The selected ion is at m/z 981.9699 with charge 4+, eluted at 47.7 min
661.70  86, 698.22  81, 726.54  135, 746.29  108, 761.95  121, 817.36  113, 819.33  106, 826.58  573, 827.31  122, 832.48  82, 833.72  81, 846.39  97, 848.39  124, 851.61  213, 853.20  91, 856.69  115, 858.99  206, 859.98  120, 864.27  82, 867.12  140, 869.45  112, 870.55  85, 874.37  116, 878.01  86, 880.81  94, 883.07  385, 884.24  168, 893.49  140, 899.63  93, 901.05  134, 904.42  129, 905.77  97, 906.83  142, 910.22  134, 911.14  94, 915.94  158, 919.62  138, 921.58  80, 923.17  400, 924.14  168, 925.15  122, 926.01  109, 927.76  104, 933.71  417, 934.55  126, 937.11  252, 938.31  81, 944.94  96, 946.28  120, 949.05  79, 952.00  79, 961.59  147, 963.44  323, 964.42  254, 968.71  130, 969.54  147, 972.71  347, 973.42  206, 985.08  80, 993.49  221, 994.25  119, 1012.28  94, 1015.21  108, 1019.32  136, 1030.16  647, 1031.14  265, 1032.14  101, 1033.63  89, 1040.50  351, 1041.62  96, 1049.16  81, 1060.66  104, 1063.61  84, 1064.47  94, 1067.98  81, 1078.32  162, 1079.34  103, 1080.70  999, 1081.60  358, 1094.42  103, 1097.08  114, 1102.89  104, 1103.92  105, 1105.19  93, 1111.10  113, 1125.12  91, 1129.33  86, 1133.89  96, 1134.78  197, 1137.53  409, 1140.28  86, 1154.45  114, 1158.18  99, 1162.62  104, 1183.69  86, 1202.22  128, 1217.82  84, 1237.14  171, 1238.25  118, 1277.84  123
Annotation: {"b15 2+": 826.58, "b16 2+": 883.07, "y16 2+": 923.17, "b17 2+": 933.71, "y17 2+": 972.71, "y18 2+": 1030.16, "b19 2+": 1040.50, "y19 2+": 1080.70, "y20 2+": 1137.53, "y22 2+": 1237.14}
Proposed peptide: EIGEATEHLTQLEAELTDVQDENFNANHALSSLER with an M+1 precursor
Est. probability: 0.90
Calculated mass: 3922.8457 Da | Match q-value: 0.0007 | Species: Equus caballus | Order not shown by the fragments: E1-E13, A14-E15, Q20-R35

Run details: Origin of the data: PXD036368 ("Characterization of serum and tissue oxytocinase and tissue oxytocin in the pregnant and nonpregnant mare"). The sample was obtained from Equus caballus. Proteolytic enzyme: trypsin. The spectra were recorded on Orbitrap Fusion. Fragment masses are of low resolution, good to about 0.5 m/z.